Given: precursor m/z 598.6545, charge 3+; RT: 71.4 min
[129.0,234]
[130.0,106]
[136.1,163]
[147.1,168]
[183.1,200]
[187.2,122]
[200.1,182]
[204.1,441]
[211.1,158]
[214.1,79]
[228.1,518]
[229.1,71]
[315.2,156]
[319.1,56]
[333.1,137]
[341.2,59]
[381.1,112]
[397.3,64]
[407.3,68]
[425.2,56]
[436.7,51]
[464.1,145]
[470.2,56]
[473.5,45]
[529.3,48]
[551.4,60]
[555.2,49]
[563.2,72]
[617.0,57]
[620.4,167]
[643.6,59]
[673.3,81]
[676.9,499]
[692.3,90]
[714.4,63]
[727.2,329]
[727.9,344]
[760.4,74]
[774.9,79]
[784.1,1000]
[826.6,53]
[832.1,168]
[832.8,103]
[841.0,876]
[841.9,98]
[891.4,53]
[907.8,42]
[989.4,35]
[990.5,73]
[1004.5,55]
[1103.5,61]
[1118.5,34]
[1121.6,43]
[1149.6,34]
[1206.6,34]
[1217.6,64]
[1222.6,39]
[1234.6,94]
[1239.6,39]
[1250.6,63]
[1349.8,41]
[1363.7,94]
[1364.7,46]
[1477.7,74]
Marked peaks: 147.1: y1 +K, 204.1: y2 +G, 333.1: y3 +E, 464.1: y4 +M, 563.2: y5 +V, 692.3: y6 +E, 1239.6: y10, 620.4: y10²⁺, 676.9: y11²⁺ +L, 727.9: y12²⁺ +T, 784.1: y13²⁺ +L, 841.0: y14²⁺ +N, 228.1: b2 +IN, 341.2: b3 +L, 129.0: y1-H2O, 315.2: y3-H2O, 1222.6: y10-NH3, 774.9: y13-H2O²⁺, 832.1: y14-H2O²⁺, 211.1: b2-NH3, 425.2: b4-NH3, 200.1: a2, 136.1: Y immonium
Assignment: INLTLYRLDEVMEGK
Certainty: 99%
Alternatives: none close
Calculated mass: 1792.9393 Da; Precursor mass error: +1.3 ppm; Matched intensity: 66%; Cleavages seen: 11 of 14; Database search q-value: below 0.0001; Observed mass: 1792.942 Da

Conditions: Digestion was done with trypsin. Acquisition: HCD on Orbitrap Fusion. Fragment masses are of low resolution, good to about 0.5 m/z.